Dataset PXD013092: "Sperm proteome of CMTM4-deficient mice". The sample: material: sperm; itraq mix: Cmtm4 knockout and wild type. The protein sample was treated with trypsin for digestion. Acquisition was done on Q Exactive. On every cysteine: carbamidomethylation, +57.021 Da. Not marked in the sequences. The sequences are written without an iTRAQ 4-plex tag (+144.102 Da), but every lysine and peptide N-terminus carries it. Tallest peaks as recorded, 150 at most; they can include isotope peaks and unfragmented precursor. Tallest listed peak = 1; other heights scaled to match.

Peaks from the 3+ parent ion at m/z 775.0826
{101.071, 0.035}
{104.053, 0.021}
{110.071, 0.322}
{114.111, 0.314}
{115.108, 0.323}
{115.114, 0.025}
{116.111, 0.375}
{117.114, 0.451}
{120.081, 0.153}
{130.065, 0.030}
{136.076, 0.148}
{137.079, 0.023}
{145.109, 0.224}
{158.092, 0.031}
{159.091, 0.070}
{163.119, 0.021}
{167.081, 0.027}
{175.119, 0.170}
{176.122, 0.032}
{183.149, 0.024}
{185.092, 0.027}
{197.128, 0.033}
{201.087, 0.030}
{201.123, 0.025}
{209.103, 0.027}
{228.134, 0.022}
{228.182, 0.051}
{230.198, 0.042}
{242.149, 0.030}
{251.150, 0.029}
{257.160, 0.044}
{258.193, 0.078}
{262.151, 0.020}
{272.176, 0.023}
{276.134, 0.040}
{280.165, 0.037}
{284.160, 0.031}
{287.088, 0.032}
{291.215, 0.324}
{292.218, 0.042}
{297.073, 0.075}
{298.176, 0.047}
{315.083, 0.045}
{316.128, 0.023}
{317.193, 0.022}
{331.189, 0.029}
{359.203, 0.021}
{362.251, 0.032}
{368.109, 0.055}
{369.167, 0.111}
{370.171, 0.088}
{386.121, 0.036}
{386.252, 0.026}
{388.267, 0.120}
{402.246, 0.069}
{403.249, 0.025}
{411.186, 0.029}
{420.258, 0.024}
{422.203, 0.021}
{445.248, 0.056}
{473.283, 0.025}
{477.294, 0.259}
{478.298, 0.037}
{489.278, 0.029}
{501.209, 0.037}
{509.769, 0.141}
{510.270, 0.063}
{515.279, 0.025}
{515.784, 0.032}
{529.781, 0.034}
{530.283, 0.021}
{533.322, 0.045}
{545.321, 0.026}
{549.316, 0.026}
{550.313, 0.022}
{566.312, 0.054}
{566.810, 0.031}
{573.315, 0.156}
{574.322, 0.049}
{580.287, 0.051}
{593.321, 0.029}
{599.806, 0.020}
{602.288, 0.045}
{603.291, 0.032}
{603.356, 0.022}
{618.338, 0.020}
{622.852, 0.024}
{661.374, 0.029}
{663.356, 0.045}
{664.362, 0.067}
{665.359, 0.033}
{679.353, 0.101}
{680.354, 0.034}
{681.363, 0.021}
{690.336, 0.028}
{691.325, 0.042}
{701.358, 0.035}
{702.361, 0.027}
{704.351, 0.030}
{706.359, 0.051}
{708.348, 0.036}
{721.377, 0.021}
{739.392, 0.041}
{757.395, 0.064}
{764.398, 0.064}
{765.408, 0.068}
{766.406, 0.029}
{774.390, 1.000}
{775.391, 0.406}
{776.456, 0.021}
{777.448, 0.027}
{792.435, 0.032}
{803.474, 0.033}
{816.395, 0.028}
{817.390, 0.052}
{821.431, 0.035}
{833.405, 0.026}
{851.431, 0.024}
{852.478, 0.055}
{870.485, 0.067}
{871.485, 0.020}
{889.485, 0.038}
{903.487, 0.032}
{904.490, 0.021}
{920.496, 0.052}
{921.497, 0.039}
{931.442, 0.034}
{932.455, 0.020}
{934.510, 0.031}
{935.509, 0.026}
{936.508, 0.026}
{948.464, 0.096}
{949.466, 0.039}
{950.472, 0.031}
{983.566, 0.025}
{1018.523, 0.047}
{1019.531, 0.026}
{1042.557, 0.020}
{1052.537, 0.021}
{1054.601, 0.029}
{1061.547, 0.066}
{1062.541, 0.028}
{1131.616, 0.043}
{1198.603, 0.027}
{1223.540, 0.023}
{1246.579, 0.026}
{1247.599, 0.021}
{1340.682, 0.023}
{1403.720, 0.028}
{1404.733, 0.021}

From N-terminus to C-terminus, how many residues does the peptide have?
17 residues long.

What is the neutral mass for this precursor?
2322.226 Da, from (m/z − 1.00728) × 3.

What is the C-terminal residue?
Lysine, K.

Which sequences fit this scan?
IWEPSLIAAHLNQNDWK, 99%

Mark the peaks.
291.22  y1
477.29  y2
706.36  y4
948.46  y6
1061.55  y7
1198.60  y8
599.81  y8²⁺
1340.68  y10
258.19  b1
573.32  b3
757.40  b5
870.49  b6
983.57  b7
1054.60  b8
817.39  y5-NH3
931.44  y6-NH3
739.39  b5-H2O
852.48  b6-H2O
622.85  b10-H2O²⁺
230.20  a1
545.32  a3
280.17  PSL-H2O internal
298.18  PSL internal
101.07  immonium Q
110.07  immonium H
159.09  immonium W
145.11  cleaved tag
114.11  reporter
115.11  reporter
115.11  reporter
116.11  reporter
117.11  reporter
292.22  y1+i
478.30  y2+i
574.32  b3+i
871.49  b6+i
949.47  y6+i
950.47  y6+2i
1062.54  y7+i